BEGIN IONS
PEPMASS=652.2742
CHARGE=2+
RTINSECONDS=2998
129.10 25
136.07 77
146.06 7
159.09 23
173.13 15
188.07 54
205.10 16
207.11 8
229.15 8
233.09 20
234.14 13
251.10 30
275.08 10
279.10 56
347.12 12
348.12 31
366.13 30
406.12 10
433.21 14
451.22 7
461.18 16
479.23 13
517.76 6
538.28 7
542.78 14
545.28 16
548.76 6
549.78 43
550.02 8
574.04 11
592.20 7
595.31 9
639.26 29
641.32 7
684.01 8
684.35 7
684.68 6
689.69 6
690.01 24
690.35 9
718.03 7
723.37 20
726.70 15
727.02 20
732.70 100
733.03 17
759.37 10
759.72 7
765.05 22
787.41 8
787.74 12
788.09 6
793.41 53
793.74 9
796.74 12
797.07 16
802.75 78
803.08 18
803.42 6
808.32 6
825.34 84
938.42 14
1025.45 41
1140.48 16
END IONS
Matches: {"YDSIWC(+57.02)NMKS": "near certain, 99%"}
Elemental formula: C56H82N14O18S2
Mass error: -2.6 ppm
Share of listed intensity explained: 30%
Cleavages seen: 6 of 9
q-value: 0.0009
Protein match: Mammaglobin-B (SCGB2A1, O75556)
Protein positions: 85-94
Organism: Homo sapiens
Measured neutral mass: 1302.534 Da
Order not fixed by the main ion series: I4-W5, N7-M8, K9-S10
Ion assignments: 234.14 [y2 +KS], 479.23 [y4 +NM], 639.26 [y5 +C(+57.02)], 938.42 [y7 +IW], 1025.45 [y8 +S], 1140.48 [y9 +D], 279.10 [b2 +YD], 366.13 [b3 +S], 348.12 [b3-H2O], 251.10 [a2], 406.12 [internal C(+57.02)NM], 592.20 [internal WC(+57.02)NM], 136.07 [immonium Y], 159.09 [immonium W]

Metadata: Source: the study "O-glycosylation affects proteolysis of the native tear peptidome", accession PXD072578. Species of origin: Homo sapiens. Sample details: material: tear fluid; extract: endogenous peptides (10 kDa filtrate). No enzymatic digestion preceded the measurement of these peptides. Tandem mass spectra were obtained on Orbitrap Eclipse by means of HCD fragmentation.